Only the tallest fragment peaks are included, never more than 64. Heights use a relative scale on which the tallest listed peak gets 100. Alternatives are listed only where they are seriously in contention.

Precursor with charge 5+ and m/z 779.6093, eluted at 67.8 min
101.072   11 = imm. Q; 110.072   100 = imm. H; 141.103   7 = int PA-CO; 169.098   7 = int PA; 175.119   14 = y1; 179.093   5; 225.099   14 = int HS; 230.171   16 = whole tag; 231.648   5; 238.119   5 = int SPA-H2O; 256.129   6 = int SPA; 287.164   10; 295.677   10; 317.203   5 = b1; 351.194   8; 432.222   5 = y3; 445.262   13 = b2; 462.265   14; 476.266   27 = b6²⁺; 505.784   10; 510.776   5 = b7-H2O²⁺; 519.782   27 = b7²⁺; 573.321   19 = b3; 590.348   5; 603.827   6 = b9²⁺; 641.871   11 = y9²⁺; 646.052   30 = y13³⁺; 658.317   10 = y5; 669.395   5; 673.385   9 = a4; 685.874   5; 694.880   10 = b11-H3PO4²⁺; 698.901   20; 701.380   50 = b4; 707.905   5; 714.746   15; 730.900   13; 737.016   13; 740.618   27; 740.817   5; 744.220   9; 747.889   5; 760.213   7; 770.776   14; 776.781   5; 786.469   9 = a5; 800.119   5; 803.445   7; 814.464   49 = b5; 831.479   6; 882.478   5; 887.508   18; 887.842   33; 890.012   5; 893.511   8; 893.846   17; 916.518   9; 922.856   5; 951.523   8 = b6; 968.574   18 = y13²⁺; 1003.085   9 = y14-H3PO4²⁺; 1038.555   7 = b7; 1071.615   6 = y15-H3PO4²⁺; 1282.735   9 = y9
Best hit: (tmt)-SQQQLHSPALS(ph)PAHS(ph)PAK(tmt)QPLGK(tmt)PEQER [very high]
Mods: a TMT 6/10/11-plex tag on the N-terminus, phosphorylation on S11, phosphorylation on S15, a TMT 6/10/11-plex tag on K18 and a TMT 6/10/11-plex tag on K23; Monoisotopic mass: 3892.9959 Da; Share of listed intensity explained: 61%; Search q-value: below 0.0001; Precursor neutral mass: 3893.010 Da; Order not fixed by the main ion series: P8-A9, L10-S15, P16-Q19, P20-K23, P24-E25, Q26-E27

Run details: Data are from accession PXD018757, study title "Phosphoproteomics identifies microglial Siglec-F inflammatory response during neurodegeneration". The analysed material came from Mus musculus. Conditions of this sample: method: TMT labelled, phosphopeptide enrichment, LC-MS/MS. The peptides come from proteins digested with trypsin. Fragmentation was done with HCD.